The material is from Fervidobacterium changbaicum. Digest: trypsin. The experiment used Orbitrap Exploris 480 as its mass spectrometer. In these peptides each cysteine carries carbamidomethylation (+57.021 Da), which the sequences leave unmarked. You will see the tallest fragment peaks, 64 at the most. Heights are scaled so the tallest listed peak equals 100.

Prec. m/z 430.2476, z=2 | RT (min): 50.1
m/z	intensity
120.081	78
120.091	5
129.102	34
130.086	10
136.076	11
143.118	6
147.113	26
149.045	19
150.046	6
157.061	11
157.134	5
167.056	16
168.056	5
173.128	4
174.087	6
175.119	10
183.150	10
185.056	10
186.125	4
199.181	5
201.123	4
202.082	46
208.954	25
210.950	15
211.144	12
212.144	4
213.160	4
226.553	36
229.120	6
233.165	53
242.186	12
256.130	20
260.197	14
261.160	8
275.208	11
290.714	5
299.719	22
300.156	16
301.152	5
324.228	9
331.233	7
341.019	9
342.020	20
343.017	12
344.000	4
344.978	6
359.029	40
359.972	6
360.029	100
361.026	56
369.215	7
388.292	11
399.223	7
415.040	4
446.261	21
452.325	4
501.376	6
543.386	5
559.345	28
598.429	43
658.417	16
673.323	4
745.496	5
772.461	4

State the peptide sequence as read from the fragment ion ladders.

From precursor m/z 430.2476 and charge 2+, the neutral mass comes to 858.481 Da.

y-ion ladder, read starting at the C-terminus, from H2O plus a proton (19.018):
y1 147.113: +128.095 = K
y2 260.197: +113.084 = L/I
y3 331.233: +71.036 = A
y4 446.261: +115.028 = D
y5 559.345: +113.084 = L/I
y6 658.417: +99.072 = V
y7 772.461: +114.044 = N
Spacing between the final y ion and MH+: 87.03 = S

b fragments, read from the N-terminus, starting with one proton (1.007):
b2 202.082: +201.075 = perhaps N + S (order unknown)
b3 301.152: +99.070 = V

We match the spectrum to SNVLDAIK, calculated mass 858.481 Da. The masses do not tell L from I, so that choice is not read from the ladders.

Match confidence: confident
Identified fragments: b2 202.082, y1-H2O 129.102, y5 559.345, y1 147.113, y4 446.261, y6 658.417, y2 260.197, y2-H2O 242.186, y1-NH3 130.086, b2-NH3 185.056, y3 331.233, a2 174.087, b3 301.152, y7 772.461